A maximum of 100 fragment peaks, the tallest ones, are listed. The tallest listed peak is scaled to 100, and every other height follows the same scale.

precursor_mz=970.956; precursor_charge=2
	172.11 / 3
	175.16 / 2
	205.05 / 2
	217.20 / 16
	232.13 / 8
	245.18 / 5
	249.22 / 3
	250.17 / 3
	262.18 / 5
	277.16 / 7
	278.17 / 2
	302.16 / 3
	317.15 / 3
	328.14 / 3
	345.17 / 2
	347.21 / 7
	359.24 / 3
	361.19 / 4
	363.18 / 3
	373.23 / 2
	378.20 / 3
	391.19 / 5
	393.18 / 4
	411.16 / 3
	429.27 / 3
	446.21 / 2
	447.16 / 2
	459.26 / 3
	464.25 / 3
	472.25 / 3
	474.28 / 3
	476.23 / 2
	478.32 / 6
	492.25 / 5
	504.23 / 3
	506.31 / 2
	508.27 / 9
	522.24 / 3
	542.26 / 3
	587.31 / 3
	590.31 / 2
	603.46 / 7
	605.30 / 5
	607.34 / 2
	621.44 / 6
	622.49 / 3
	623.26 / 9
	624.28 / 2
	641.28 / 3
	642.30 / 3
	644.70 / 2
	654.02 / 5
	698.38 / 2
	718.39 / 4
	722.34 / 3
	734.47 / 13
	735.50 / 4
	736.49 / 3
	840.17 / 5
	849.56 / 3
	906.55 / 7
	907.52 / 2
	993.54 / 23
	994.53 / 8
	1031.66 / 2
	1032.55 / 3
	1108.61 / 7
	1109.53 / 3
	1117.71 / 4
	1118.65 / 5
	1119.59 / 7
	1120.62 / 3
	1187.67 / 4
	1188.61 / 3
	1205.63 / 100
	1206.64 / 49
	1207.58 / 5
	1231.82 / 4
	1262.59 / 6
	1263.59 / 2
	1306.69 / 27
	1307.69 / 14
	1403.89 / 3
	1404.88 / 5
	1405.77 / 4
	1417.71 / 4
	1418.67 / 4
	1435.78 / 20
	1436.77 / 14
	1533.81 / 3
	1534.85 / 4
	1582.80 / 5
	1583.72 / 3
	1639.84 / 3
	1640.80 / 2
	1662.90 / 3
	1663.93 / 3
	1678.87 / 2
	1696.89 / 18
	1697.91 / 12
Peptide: MIGGFETPDSGDILFEGR (99%)
Calculated monoisotopic mass: 1939.8986 Da
Explained intensity: 66%
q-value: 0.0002
Ion assignments:
1205.63,y11
1206.64,y11 isotope
1306.69,y12
993.54,y9
1435.78,y13
1696.89,y16
217.20,a2
1307.69,y12 isotope
1436.77,y13 isotope
734.47,y6
1697.91,y16 isotope
508.27,y4
232.13,y2
994.53,y9 isotope
906.55,y8
1108.61,y10
621.44,y5
478.32,a5
1582.80,y14
245.18,b2
1207.58,b12
1418.67,y13-NH3
361.19,y3
1417.71,y13-H2O
735.50,y6 isotope
1187.67,y11-H2O
1639.84,y15
1583.72,y14 isotope
849.56,y7
359.24,b4
1109.53,y10 isotope
622.49,y5 isotope
302.16,b3
907.52,y8 isotope
1640.80,y15 isotope
1678.87,y16-H2O
175.16,y1
607.34,a6
506.31,b5

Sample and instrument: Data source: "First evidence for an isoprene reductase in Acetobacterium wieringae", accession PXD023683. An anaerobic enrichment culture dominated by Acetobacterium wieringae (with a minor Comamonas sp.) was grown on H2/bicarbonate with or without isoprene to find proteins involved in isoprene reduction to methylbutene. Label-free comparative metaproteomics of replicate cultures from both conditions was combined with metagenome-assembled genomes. Experimental condition: organism: enrichment culture (Acetobacterium wieringae and Comamonas sp.); material: cells; medium: H2/bicarbonate minimal medium; treatment: no isoprene; time: 10 days. The proteins had been digested by trypsin. Acquisition details: instrument Orbitrap Fusion Lumos, fragmentation HCD. Expect fragment mass errors of up to 0.5 m/z.